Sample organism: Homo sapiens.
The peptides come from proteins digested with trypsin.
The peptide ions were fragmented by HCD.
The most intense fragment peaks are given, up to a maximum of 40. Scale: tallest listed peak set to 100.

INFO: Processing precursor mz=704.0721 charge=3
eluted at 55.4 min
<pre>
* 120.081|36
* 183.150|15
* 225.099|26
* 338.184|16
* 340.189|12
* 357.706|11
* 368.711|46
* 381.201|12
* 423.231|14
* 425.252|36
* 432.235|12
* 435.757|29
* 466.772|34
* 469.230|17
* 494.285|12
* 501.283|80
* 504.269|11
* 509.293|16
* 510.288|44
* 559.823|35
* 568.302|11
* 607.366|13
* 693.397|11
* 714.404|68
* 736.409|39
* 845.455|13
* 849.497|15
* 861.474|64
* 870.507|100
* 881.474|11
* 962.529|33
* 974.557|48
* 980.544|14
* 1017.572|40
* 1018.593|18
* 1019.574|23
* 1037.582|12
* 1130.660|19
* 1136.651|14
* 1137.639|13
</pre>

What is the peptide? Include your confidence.
RSHILELTSVIFPIEEVK
P(correct): 99%

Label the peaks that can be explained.
| m/z | ion |
|---|---|
| 714.404 | y6 |
| 861.474 | y7 |
| 974.557 | y8 |
| 368.711 | b6++ |
| 510.288 | b9-H2O++ |
| 736.409 | b6 |
| 120.081 | Imm-F |
| 425.252 | b7++ |
| 559.823 | b10-H2O++ |
| 466.772 | b8-H2O++ |
| 225.099 | internal SH |
| 1019.574 | b9-H2O |
| 469.230 | internal PIEE |
| 338.184 | internal SHI |
| 849.497 | b7 |
| 1136.651 | b10 |
| 607.366 | b5 |
| 1037.582 | b9 |
| 340.189 | internal PIE |
| 494.285 | b4 |
| 381.201 | b3 |
| 357.706 | y6++ |
| 504.269 | y4 |
| 568.302 | internal PIEEV |

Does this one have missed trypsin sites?
Missed sites: 1, after R1.

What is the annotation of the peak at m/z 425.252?
The annotation at m/z 425.252 is b7++, which stands for the first 7 residues (RSHILEL), charge 2+.